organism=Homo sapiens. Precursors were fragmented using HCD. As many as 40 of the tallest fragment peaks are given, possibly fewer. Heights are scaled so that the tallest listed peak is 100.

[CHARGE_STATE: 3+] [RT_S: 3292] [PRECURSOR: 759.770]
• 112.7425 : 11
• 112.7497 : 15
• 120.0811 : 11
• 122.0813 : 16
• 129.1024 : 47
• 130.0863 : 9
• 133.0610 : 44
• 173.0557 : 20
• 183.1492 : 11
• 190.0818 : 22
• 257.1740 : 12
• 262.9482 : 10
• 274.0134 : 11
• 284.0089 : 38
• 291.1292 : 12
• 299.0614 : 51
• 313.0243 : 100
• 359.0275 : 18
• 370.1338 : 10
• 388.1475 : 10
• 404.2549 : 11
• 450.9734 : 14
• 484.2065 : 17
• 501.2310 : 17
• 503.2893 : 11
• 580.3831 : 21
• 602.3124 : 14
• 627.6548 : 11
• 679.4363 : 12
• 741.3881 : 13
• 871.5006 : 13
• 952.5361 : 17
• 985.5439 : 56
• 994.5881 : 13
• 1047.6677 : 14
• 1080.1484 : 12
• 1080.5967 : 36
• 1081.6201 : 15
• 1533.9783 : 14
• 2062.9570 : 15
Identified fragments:
  133.0610 y1
  190.0818 y2
  291.1292 y3
  602.3124 y6
  871.5006 y8
  985.5439 y9
  173.0557 b2
  388.1475 b4
  501.2310 b5
  952.5361 b9
  1080.5967 b10
  741.3881 y7-NH3
  370.1338 b4-H2O
  484.2065 b5-NH3
Best candidate: GDTNIKPILQVINIRPITTGN (high)
Modified residues: none; Calculated mass: 2276.2852 Da; Intensity explained: 37%; Residues the ladder does not order: G1-D2, T3-N4, K6-L9, V11-I12, I14-R15, P16-T18